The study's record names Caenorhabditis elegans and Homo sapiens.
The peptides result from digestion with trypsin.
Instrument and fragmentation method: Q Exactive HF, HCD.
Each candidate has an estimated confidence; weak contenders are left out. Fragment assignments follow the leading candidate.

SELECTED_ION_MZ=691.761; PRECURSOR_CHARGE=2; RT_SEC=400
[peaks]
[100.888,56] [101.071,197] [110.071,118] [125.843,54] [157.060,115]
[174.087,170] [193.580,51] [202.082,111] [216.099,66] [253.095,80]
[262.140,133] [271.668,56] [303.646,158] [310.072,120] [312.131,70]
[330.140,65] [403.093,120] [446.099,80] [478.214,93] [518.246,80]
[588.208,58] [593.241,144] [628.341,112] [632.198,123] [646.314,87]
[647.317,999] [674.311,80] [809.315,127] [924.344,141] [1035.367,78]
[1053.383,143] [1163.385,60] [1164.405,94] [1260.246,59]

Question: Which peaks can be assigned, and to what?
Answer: {"262.140": "y2", "478.214": "y4", "593.241": "y5", "809.315": "y7", "924.344": "y8", "1053.383": "y9", "202.082": "b2", "330.140": "b3", "1035.367": "y9-H2O", "312.131": "b3-H2O", "174.087": "a2", "101.071": "imm. Q"}

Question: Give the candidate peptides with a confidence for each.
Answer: NSQEDSEDSEDK
Match probability: 0.99